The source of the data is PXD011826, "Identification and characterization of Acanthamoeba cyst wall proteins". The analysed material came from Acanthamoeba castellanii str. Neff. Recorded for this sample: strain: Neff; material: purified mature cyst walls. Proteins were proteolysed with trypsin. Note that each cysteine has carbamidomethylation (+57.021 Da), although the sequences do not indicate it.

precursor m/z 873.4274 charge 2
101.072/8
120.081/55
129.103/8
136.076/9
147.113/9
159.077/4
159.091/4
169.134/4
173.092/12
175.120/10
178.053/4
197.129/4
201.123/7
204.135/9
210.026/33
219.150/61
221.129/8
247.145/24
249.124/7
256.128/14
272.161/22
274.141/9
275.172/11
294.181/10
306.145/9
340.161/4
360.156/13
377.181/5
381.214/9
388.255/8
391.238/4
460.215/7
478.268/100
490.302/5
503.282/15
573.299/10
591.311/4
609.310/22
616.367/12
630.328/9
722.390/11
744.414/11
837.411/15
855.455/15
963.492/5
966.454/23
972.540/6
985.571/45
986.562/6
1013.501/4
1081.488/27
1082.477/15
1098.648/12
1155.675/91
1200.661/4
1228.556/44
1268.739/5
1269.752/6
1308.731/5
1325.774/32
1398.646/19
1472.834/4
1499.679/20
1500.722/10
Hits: {"FVTGLFDEDLMPSFK": "99%"}
Calculated mass: 1744.8382 Da; Mass error: +1.2 ppm; Cleavages seen: 12 of 14; Protein: Myosin2 heavy chain, non muscle, putative (ACA1_326740, L8HMU1); Protein positions: 607-621; Species: Acanthamoeba castellanii
Fragment matches: 478.268: y4+; 219.150: a2+; 120.081: Imm-F; 1228.556: y10+; 1081.488: y9+; 247.145: b2+; 966.454: y8+; 609.310: y5+; 272.161: int TGL; 1398.646: y12+; 837.411: y7+; 722.390: y6+; 294.181: y2+; 147.113: y1+; 381.214: y3+; 129.103: y1-H2O+; 201.123: int VT; 159.077: int TG
Looks chimeric with: TATFGIGILQQIDLAGK [z=2] - 173.092: b2+; 204.135: y2+; 274.141: b3+; 275.172: y3+; 388.255: y4+; 503.282: y5+; 591.311: b6+; 616.367: y6+; 985.571: y9+; 1098.648: y10+; 1155.675: y11+; 1325.774: y13+